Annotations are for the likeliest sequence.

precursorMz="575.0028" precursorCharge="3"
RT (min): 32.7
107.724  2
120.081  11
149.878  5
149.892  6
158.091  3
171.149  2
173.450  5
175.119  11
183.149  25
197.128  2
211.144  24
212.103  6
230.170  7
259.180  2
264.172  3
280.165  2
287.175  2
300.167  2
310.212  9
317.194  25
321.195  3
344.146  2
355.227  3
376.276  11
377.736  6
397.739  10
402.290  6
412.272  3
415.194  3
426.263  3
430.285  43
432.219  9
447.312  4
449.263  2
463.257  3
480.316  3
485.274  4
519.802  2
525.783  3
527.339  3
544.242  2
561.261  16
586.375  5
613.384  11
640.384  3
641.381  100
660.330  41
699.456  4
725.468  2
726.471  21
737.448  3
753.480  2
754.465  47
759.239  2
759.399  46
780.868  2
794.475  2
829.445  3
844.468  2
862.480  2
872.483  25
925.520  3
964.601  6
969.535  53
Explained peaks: 175.12 y1 +R | 317.19 y3 +AA | 432.22 y4 +D | 561.26 y5 +E | 660.33 y6 +V | 759.40 y7 +V | 872.48 y8 +L | 969.54 y9 +P | 485.27 y9 2+ | 430.29 b2 +[TMT6plex]-SL | 527.34 b3 +P | 641.38 b4 +N | 754.47 b5 +L | 964.60 b7 +PL | 158.09 y1-NH3 | 300.17 y3-NH3 | 415.19 y4-NH3 | 412.27 b2-H2O | 402.29 a2 | 613.38 a4 | 726.47 a5 | 183.15 int(LP-CO) | 211.14 int(LP) | 212.10 int(PN) | 310.21 int(PLV) | 344.15 int(VED) | 230.17 intact tag
Match: [TMT6plex]-SLPNLPLVVEDAAR
Assignment confidence: 99%
Modifications: a TMT 6/10/11-plex tag on the N-terminus
Share of listed intensity explained: 81%
Observed mass: 1721.987 Da
Order not shown by the fragments: S1-L2

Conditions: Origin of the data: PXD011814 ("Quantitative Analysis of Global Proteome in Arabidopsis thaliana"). The sample originates from Arabidopsis thaliana. The sample: material: seedling. Enzymatic digestion was performed using trypsin. Instrument = Q Exactive; fragmentation = HCD.